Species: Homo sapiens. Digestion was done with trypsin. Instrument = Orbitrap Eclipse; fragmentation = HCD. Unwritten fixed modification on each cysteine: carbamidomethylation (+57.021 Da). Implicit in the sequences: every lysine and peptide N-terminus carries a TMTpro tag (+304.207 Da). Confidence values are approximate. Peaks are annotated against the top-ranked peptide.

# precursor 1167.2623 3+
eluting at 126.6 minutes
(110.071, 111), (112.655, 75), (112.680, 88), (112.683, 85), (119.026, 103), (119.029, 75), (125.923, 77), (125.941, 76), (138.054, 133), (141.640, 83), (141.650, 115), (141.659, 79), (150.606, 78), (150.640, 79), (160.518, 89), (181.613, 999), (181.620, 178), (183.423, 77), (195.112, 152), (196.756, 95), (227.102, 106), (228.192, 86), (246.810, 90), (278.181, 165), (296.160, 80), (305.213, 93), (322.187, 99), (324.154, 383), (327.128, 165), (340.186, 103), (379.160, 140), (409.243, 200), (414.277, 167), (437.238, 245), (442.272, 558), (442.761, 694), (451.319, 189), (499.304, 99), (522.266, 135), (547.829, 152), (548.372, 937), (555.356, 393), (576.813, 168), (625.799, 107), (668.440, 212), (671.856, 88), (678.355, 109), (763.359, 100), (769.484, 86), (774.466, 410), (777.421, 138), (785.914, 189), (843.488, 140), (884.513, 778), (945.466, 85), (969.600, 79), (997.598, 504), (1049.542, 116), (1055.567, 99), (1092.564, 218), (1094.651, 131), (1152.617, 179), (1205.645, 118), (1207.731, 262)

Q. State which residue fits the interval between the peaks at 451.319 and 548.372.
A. The gap is 97.053, which matches proline (P), residue mass 97.053.

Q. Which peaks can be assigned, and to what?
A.
ion	m/z
y1 +K	451.319
y2 +P	548.372
y4 +PE	774.466
y8 2+	625.799
b1 +H	442.272
b2 +L	555.356
b2 2+	278.181
b3 +L	668.440
b4 +T	769.484
b5 +D	884.513
b5 2+	442.761
b6 +L	997.598
b6 2+	499.304
b7 +P	1094.651
b7 2+	547.829
b8 +L	1207.731
y5-H3PO4	843.488
y7-H3PO4	1055.567
y8-H3PO4	1152.617
y8-H3PO4 2+	576.813
a1	414.277
a6	969.600
internal PP	195.112
internal PE	227.102
internal PPE	324.154
internal PGGD	327.128
internal PEL	340.186
internal LPPE	437.238
imm. H	110.071
intact tag	305.213

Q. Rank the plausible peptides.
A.
#1 HLLTDLPLPPELPGGDLS[Phospho]PPDS[Phospho]PEPK [secure]

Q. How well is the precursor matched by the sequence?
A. The calculated m/z is 1167.2601, so the error is +1.9 ppm.

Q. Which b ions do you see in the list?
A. b1, b2, b3, b4, b5, b6, b7 and b8.